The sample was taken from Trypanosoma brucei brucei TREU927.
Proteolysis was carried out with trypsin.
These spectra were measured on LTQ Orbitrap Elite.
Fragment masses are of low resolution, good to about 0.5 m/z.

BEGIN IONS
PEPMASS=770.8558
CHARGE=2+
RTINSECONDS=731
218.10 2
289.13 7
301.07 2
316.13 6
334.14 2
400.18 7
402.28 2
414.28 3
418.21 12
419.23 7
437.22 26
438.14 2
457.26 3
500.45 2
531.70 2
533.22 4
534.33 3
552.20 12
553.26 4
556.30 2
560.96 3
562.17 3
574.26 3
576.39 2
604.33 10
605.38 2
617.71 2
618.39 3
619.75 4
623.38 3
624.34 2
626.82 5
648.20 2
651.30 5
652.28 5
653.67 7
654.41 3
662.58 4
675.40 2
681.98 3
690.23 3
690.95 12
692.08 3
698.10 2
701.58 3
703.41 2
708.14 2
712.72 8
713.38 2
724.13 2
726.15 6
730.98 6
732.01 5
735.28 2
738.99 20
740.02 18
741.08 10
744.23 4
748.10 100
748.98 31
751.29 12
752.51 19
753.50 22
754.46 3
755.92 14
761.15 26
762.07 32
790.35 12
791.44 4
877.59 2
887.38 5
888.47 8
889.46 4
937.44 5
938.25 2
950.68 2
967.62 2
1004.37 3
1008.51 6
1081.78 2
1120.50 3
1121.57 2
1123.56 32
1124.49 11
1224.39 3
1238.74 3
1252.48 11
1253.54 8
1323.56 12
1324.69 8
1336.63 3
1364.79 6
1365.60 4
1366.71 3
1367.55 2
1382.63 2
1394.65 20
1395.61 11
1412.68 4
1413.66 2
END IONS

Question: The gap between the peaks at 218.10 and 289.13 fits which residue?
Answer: The residue matching the gap of 71.03 is alanine (A), residue mass 71.04.

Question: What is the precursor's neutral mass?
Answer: Applying (m/z − 1.00728) × 2 yields 1539.697 Da.

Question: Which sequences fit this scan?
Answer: SFVNRGESMDEAAK
Estimated probability: 0.99
Close rivals: none close

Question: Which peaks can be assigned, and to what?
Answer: 1123.56 is b10 | 762.07 is parent-18^2 | 1394.65 is b13 | 751.29 is y7 | 790.35 is b7 | 418.21 is y4 | 1323.56 is b12 | 1124.49 is b10+i | 1252.48 is b11 | 1395.61 is b13+i | 604.33 is b5 | 1253.54 is b11+i | 1324.69 is b12+i | 400.18 is y4-18 | 289.13 is y3 | 1008.51 is b9 | 316.13 is b3-18 | 937.44 is y9 | 533.22 is y5 | 791.44 is b7+i | 576.39 is a5 | 334.14 is b3 | 938.25 is y9+i | 605.38 is b5+i | 218.10 is y2

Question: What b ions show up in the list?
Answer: b3, b5, b7, b9, b10, b11, b12 and b13.

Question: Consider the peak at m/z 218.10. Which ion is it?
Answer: Assignment for m/z 218.10: y2, i.e. the last 2 residues (AK), charge 1+.